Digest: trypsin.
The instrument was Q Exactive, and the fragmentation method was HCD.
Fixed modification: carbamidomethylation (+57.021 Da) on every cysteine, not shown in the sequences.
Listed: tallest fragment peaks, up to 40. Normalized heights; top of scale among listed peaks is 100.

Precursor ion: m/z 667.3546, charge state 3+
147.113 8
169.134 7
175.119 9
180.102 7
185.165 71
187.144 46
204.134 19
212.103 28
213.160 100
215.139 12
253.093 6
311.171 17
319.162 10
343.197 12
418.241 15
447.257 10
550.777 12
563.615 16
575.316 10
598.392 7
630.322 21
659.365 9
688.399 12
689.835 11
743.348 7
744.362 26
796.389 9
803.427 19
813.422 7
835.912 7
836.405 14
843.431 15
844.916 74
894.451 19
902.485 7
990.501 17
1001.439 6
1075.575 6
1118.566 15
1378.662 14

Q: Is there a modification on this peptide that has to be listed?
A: No, there is none to report.

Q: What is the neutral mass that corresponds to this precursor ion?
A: With 1.00728 as the proton mass, (m/z − 1.00728) × 3 = 1999.042 Da.

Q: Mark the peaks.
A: 147.113 = y1, 185.165 = a2, 204.134 = y2, 212.103 = int(PN), 213.160 = b2, 311.171 = int(VPN), 319.162 = y3, 447.257 = y4, 550.777 = y10-NH3^2, 563.615 = y15^3, 575.316 = y5, 688.399 = y6, 689.835 = y12^2, 796.389 = y14^2, 803.427 = y7, 835.912 = y15-H2O^2, 836.405 = y15-NH3^2, 844.916 = y15^2, 894.451 = y16^2, 1378.662 = y12

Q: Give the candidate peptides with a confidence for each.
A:
#1 IVVPNVTCNTVDIQKDGK - 99%